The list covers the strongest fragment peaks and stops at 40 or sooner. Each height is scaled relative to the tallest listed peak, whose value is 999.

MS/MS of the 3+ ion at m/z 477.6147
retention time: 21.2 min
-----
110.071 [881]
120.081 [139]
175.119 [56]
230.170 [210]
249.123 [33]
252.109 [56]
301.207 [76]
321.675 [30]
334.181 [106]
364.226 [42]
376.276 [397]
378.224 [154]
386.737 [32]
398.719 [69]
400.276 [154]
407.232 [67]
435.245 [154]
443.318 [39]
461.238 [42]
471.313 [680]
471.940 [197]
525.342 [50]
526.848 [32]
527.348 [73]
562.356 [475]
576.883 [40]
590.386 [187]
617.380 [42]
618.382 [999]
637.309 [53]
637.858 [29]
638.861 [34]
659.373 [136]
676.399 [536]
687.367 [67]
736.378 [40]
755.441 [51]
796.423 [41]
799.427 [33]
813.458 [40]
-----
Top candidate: [TMT6plex]-AVAFHNWK[TMT6plex] (0.99)
PTMs: a TMT 6/10/11-plex tag on the N-terminus and a TMT 6/10/11-plex tag on K8
Formula: C63[13C]8H105N15[15N]2O14
Precursor mass error: -0.9 ppm
Matched intensity: 87%
Cleavages seen: 7 of 7
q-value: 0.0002
Residues whose order the peaks leave open: none
Peak annotations:
110.071  imm(H)
120.081  imm(F)
230.170  whole tag
252.109  int(HN)
301.207  b1
376.276  y1
378.224  b5^2
398.719  y4-NH3^2
400.276  b2
407.232  y4^2
435.245  b6^2
443.318  a3
471.313  b3
471.940  precursor-NH3^3
562.356  y2
590.386  a4
618.382  b4
659.373  y3-NH3
676.399  y3
755.441  b5
796.423  y4-NH3
813.458  y4

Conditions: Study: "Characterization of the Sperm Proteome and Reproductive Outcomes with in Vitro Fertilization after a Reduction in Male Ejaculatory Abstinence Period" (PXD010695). The sample was prepared from Homo sapiens. Experimental condition: material: sperm from semen; clinical group: normal. Digested with trypsin. Note that the data were acquired on Orbitrap Fusion with HCD fragmentation.